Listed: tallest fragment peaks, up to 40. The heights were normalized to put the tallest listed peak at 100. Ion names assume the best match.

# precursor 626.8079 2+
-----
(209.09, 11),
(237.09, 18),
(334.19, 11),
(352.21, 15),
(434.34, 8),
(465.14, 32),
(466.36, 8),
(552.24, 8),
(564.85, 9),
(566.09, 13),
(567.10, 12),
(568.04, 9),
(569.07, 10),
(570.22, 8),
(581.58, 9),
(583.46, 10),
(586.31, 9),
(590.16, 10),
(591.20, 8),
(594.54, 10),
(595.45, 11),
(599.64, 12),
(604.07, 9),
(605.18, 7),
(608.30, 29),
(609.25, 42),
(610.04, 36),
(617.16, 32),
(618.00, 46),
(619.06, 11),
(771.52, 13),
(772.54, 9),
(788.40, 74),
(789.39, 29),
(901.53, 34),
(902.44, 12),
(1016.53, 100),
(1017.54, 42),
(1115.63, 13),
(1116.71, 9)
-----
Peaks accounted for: 209.09 a2, 237.09 b2, 334.19 b3-H2O, 352.21 b3, 434.34 y3, 465.14 b4, 618.00 prec-H2O^2+, 788.40 y6, 789.39 y6 iso1, 901.53 y7, 902.44 y7 iso1, 1016.53 y8, 1017.54 y8 iso1, 1115.63 y9, 1116.71 y9 iso1
Possible peptides:
- HVDLPQEMQR - very strong
Mods: none
Backbone bonds with an ion: 5 of 9
Observed mass: 1251.601 Da

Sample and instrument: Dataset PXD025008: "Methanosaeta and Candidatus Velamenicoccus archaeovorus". Sample details: run type: fraction series; organism: Methanosaeta and Candidatus Velamenicoccus archaeovorus (enrichment culture); material: cells; medium: methanogenic medium with limonene as carbon source; extract: 10 000 S pellet (10kS cells); fraction: gel slice 01. The protease here was trypsin. Precursors were fragmented using CID; instrument: LTQ Orbitrap Velos. Fragment m/z values are accurate only to about 0.5.